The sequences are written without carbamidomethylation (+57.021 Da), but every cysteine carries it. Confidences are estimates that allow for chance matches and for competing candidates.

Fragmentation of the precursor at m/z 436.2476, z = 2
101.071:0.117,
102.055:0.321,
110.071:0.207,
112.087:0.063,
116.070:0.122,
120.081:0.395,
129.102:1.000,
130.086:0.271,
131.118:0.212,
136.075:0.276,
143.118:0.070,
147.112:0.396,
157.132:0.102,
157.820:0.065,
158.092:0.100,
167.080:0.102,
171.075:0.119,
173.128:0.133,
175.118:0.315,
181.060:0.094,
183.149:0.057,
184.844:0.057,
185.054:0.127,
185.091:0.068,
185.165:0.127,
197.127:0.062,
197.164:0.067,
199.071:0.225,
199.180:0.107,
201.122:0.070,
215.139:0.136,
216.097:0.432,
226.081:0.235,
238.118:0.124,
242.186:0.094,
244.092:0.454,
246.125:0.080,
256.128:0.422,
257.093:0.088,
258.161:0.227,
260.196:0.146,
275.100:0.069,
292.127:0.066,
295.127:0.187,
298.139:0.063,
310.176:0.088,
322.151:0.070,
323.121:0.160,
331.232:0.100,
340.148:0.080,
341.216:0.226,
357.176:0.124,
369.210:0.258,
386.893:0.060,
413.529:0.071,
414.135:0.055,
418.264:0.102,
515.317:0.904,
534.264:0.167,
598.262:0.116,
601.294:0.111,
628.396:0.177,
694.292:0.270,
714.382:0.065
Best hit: NELPSAIK (0.99)
Formula: C38H66N10O13
Error: -0.5 ppm
Matched intensity: 52%
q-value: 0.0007
Protein match: Sodium-coupled neutral amino acid symporter 1 (SLC38A1, Q9H2H9)
Position in protein: 171-178
Species: Homo sapiens
Stretches of unproven order: N1-E2
Fragment matches: {"102.055": "imm(E)", "129.102": "y1-H2O", "130.086": "y1-NH3", "147.112": "y1", "201.122": "y4-NH3^2+", "216.097": "a2", "226.081": "b2-H2O", "238.118": "internal PSA-H2O", "242.186": "y2-H2O", "244.092": "b2", "256.128": "internal PSA", "258.161": "y5^2+", "260.196": "y2", "331.232": "y3", "340.148": "b3-NH3", "357.176": "b3", "369.210": "internal LPSA", "418.264": "y4", "515.317": "y5", "628.396": "y6"}

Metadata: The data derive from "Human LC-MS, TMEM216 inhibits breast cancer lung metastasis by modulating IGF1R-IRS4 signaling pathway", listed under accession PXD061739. Material from Homo sapiens was analysed. Recorded for this sample: strain: 293FT; material: cells; genotype: Flag-TMEM216 expression; treatment: Flag pull-down, bait TMEM216; extract: anti-Flag affinity eluate, SDS-PAGE gel band. The protease here was trypsin. Precursors were fragmented using HCD; instrument: Q Exactive.